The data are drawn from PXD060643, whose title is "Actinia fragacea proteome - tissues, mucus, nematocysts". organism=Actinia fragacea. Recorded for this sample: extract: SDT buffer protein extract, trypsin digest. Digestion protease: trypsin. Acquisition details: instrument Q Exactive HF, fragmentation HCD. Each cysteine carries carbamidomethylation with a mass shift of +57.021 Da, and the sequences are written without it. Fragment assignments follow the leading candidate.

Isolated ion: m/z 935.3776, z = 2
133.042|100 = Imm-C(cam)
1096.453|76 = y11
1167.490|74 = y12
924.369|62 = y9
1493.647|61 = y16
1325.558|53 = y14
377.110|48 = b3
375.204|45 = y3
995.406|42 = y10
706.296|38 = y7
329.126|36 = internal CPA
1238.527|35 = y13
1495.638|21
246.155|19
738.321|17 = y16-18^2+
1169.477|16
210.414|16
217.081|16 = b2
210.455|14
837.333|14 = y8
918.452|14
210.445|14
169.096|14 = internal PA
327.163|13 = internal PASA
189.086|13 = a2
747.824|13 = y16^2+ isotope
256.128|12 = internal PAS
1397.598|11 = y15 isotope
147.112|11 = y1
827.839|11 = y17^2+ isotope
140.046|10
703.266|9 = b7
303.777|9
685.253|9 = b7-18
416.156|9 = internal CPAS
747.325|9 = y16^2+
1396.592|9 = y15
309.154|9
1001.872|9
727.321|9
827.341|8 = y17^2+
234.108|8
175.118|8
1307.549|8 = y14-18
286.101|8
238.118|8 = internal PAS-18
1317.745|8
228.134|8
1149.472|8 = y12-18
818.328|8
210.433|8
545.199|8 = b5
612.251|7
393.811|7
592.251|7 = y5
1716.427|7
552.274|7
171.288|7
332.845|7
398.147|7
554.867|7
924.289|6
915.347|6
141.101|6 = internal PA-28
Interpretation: SECPASAATASMGGGCPMK - 0.99
Chemical formula: C72H120N22O28S4
Mass error: -6.3 ppm